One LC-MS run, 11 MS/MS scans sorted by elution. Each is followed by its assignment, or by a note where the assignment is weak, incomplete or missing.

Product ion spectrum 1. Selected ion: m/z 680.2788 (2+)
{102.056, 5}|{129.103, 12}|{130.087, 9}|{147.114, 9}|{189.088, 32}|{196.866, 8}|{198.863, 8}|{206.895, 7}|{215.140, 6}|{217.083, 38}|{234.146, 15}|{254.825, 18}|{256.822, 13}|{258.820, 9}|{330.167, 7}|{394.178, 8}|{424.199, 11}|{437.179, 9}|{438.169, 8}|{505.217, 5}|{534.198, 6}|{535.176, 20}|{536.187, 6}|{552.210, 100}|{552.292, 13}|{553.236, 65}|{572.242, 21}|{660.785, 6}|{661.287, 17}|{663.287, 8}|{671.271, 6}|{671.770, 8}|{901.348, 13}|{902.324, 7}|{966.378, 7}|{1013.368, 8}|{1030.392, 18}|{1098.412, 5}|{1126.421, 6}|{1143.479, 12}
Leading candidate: SELENNQEC(+57.02)SK, carrying a sodium ion in place of a proton (+21.982 Da) at an undetermined site
Assignment confidence: 90%
Source protein: Adenylate kinase (ADK1, Q5A4Q1)
Location: 103-113
Assignments: 217.083: b_2 | 189.088: a_2 | 572.242: y_9++ | 1030.392: y_8 | 234.146: y_2 | 901.348: y_7 | 129.103: y_1-H2O | 1143.479: y_9 | 130.087: y_1-NH3 | 147.114: y_1 | 394.178: y_3 | 671.770: precursor-NH3++ | 1013.368: y_8-NH3 | 966.378: b_8 | 330.167: b_3 | 1126.421: b_9 | 671.271: precursor-H2O++ | 1098.412: a_9 | 102.056: E immonium

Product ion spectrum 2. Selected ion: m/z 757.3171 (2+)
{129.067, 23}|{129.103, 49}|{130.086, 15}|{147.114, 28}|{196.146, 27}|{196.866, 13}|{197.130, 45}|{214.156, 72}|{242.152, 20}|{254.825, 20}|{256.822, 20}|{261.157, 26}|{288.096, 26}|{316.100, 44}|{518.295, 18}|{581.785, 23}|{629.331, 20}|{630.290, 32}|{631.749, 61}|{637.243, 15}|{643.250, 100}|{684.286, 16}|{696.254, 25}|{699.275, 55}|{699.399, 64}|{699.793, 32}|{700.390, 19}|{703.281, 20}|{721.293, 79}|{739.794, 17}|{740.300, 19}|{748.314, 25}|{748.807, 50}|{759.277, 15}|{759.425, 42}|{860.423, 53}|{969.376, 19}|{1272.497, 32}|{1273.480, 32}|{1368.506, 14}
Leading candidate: QINEEDEQNMNK and a sodium ion in place of a proton (+21.982 Da), position not fixed by the fragments
Assignment confidence: 40%
Competing matches: anything else 60%
Assignments: 214.156: a_2 | 748.807: precursor-NH3++ | 129.103: y_1-H2O | 1272.497: y_10 | 147.114: y_1 | 261.157: y_2 | 748.314: precursor-H2O++ | 242.152: b_2 | 684.286: y_11-H2O++ | 130.086: y_1-NH3

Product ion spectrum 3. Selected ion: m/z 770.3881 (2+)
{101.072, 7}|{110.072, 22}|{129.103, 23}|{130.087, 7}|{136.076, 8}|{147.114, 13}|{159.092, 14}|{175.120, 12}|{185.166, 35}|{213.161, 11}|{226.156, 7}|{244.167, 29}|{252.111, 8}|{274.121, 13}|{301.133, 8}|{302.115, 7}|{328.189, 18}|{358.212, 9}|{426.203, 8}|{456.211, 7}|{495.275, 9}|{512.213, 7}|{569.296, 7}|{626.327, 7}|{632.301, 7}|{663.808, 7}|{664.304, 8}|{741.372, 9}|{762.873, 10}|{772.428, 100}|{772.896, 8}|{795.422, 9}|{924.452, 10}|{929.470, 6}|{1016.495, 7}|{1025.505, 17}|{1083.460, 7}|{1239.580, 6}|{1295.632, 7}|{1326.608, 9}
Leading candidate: LVDWTEGDKHNPK selected as M+1
Assignment confidence: 99%
Formula: C68H103N19O22
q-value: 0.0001
Source protein: Major facilitator superfamily multidrug transporter NAG3 (NAG3, A0A1D8PQG0)
Location: 94-106
Assignments: 185.166: a_2 | 244.167: y_2 | 129.103: y_1-H2O | 110.072: H immonium | 328.189: b_3 | 1025.505: y_9 | 159.092: W immonium | 147.114: y_1 | 274.121: int DW-CO | 213.161: b_2 | 924.452: y_8 | 495.275: y_4 | 1326.608: y_11 | 795.422: y_7 | 358.212: y_3 | 664.304: y_11++ 13C | 252.111: int HN | 663.808: y_11++ | 1295.632: b_11 | 226.156: y_2-H2O | 130.087: y_1-NH3 | 302.115: int DW

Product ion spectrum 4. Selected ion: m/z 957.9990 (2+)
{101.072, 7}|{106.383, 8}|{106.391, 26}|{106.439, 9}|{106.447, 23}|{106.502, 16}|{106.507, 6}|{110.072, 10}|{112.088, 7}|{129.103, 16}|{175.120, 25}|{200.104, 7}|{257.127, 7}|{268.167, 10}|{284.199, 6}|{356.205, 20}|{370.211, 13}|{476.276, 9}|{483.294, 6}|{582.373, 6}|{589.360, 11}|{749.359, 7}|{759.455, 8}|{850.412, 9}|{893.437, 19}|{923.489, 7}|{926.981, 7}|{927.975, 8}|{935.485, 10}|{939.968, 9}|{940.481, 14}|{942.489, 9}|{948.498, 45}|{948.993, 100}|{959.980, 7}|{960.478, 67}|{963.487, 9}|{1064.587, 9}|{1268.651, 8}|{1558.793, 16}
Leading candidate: QARPLQQELTGQSSTNR selected as M+1
Assignment confidence: 90%
Formula: C77H132N28O29
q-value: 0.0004
Source protein: Large ribosomal subunit protein uL14m (CAALFM_C500130CA, A0A1D8PMU5)
Location: 45-61
Assignments: 948.993: precursor-NH3++ | 948.498: precursor-H2O++ | 175.120: y_1 | 356.205: b_3 | 1558.793: y_14 | 370.211: int LQQ | 963.487: y_9 | 850.412: y_8 | 1064.587: b_9 | 112.088: R-NH3 immonium | 101.072: a_1 | 200.104: b_2 | 257.127: int QQ | 749.359: y_7

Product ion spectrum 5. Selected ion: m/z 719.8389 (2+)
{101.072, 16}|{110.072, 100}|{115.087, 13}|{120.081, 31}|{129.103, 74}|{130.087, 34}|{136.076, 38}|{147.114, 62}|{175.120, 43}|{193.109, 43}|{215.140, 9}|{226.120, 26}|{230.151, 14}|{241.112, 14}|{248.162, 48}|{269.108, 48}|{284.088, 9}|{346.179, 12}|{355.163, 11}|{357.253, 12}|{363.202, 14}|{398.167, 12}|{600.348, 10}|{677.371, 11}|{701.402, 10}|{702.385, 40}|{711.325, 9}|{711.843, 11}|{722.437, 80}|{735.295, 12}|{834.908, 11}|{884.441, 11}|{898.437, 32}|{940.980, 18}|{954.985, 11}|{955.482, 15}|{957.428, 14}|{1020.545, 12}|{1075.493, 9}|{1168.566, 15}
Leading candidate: HMFGFDPNDKTK selected as M+2
Assignment confidence: 75%
Competing matches: anything else 25%
Assignments: 110.072: H immonium | 129.103: y_1-H2O | 147.114: y_1 | 248.162: y_2 | 269.108: b_2 | 702.385: y_6 | 130.087: y_1-NH3 | 120.081: F immonium | 1168.566: y_10 | 230.151: y_2-H2O | 241.112: a_2 | 735.295: b_6 | 398.167: b_3-H2O

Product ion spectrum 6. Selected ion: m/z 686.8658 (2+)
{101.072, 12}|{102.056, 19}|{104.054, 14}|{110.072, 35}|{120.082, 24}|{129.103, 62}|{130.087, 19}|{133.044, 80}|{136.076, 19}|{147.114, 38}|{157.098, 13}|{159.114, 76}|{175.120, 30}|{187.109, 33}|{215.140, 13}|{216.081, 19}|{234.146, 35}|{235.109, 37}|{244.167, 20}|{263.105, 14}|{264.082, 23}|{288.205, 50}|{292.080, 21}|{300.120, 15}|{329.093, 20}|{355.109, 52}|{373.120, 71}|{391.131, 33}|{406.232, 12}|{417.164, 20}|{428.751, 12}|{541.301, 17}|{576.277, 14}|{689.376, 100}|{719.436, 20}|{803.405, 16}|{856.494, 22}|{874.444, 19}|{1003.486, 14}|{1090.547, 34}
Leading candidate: SVDDVHSLITASK selected as M+1
Assignment confidence: 99%
Formula: C58H98N16O22
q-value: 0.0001
Source protein: Eukaryotic translation initiation factor 3 subunit A (RPG1A, Q59PL9)
Location: 293-305
Assignments: 159.114: a_2 | 129.103: y_1-H2O | 147.114: y_1 | 110.072: H immonium | 234.146: y_2 | 187.109: b_2 | 856.494: y_8 | 417.164: b_4 | 719.436: y_7 | 130.087: y_1-NH3 | 428.751: y_8++ | 406.232: y_4

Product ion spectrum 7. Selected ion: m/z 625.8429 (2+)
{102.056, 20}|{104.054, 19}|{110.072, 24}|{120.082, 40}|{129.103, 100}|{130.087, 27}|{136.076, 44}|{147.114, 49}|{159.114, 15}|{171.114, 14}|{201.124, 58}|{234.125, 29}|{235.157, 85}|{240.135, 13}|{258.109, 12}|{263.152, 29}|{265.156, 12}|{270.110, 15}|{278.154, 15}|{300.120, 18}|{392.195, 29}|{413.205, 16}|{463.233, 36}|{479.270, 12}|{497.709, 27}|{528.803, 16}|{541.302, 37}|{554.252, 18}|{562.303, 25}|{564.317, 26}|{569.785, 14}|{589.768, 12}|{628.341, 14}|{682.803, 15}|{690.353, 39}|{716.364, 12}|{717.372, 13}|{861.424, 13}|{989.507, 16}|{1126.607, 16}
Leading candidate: no confident match

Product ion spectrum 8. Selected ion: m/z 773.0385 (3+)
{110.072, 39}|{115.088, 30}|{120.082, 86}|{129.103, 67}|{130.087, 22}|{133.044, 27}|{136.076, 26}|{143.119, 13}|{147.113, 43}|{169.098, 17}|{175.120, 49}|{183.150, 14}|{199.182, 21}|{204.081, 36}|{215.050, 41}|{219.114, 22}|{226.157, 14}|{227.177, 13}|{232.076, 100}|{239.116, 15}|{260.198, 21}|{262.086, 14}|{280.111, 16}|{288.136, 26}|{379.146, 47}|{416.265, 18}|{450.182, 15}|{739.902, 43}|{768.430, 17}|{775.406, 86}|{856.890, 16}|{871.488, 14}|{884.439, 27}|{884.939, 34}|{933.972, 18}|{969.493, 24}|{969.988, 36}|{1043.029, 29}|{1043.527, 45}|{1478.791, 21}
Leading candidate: AC(+57.02)FAVC(+57.02)EPKDELQHEEILK selected as M+1
Assignment confidence: 90%
Formula: C100H158N26O33S2
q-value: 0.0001
Source protein: Very long-chain fatty acid transport protein (FAT1, Q59NN4)
Location: 554-572
Assignments: 232.076: b_2 | 120.082: F immonium | 129.103: y_1-H2O | 379.146: b_3 | 1043.527: y_17++ 13C | 739.902: y_12++ | 147.113: y_1 | 110.072: H immonium | 969.988: y_16++ 13C | 204.081: a_2 | 884.939: y_14++ 13C | 1043.029: y_17++ | 884.439: y_14++ | 133.044: C(cam) immonium | 969.493: y_16++ | 219.114: int FA | 130.087: y_1-NH3 | 199.182: int IL-CO | 1478.791: y_12 | 260.198: y_2 | 933.972: y_15++ | 768.430: y_6 | 450.182: b_4 | 226.157: int PK | 227.177: int IL

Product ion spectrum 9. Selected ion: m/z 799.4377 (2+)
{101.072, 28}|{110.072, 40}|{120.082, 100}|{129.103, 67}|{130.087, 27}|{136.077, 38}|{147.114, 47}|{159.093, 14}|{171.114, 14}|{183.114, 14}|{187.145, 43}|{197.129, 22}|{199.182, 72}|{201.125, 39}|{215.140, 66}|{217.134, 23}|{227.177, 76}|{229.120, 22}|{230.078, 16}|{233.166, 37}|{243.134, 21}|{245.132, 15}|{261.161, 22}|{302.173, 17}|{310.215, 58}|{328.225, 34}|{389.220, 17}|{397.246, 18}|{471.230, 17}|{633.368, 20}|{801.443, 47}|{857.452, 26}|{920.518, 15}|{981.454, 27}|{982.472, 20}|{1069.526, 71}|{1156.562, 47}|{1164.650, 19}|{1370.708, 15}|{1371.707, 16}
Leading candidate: LLTLSPDTGYEFIK selected as M+1
Assignment confidence: 90%
Formula: C75H117N15O23
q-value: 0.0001
Source protein: CAP1-binding-protein (YBP1, Q5AKU3)
Location: 469-482
Assignments: 120.082: F immonium | 227.177: b_2 | 199.182: a_2 | 1069.526: y_9 | 129.103: y_1-H2O | 215.140: int LT | 310.215: b_3-H2O | 1156.562: y_10 | 147.114: y_1 | 187.145: int LT-CO | 201.125: int LS | 136.077: Y immonium | 233.166: int FI-CO | 328.225: b_3 | 130.087: y_1-NH3 | 857.452: y_7 | 261.161: int FI | 197.129: int LT-H2O | 302.173: int TLS | 183.114: int LS-H2O

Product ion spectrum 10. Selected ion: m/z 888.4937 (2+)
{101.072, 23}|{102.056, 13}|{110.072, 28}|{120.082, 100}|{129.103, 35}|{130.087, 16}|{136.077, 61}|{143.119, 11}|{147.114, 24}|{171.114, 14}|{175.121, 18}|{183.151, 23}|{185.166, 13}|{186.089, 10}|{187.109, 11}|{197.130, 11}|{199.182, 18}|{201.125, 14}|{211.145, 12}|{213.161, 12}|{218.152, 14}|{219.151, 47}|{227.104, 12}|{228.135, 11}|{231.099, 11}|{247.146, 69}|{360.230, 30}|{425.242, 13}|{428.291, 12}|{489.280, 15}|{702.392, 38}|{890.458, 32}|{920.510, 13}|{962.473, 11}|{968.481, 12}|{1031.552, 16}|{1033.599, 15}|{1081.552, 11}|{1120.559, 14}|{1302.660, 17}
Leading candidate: FVLIGDVSELPVLDMK selected as M+1
Assignment confidence: 90%
Formula: C82H135N17O24S
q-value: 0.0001
Source protein: Vacuolar protein sorting-associated protein (VPS13, A0A1D8PMH5)
Location: 1706-1721
Assignments: 120.082: F immonium | 247.146: b_2 | 219.151: a_2 | 702.392: y_6 | 129.103: y_1-H2O | 360.230: b_3 | 147.114: y_1 | 183.151: int LP-CO | 1302.660: y_12 | 130.087: y_1-NH3 | 1031.552: y_9 | 171.114: int IG | 185.166: int VL-CO | 102.056: E immonium | 425.242: int PVLD | 213.161: int VL | 211.145: int LP | 197.130: int PV | 187.109: int VS | 143.119: int IG-CO

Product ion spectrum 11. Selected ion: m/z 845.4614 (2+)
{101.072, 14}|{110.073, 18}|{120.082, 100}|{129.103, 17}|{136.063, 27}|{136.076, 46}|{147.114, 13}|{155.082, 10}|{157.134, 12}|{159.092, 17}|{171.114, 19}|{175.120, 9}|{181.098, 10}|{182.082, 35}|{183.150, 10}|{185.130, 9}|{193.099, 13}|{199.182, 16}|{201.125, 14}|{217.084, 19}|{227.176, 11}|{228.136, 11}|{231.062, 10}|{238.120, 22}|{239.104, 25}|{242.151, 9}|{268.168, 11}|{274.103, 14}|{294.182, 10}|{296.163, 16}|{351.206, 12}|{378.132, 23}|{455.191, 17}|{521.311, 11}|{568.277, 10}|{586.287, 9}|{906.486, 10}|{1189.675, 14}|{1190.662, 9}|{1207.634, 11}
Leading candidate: SEGAGALLTGLGPTILGY
Assignment confidence: 85%
Competing matches: anything else 15%
Formula: C76H124N18O25
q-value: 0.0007
Source protein: Mitochondrial thiamine pyrophosphate carrier 1 (MIR1, Q5AP79)
Location: 66-83
Assignments: 136.076: Y immonium | 182.082: y_1 | 239.104: y_2 | 217.084: b_2 | 455.191: b_6-H2O | 274.103: b_3 | 228.136: int GLG | 268.168: int LGP | 1207.634: b_14-H2O | 568.277: b_7-H2O | 586.287: b_7 | 242.151: int GAL

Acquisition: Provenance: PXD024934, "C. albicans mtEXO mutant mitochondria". This sample is of Candida albicans origin. The sample: material: isolated mitochondria; extract: FASP trypsin digest. The protease here was trypsin. Tandem mass spectra were obtained on LTQ Orbitrap Elite by means of HCD fragmentation.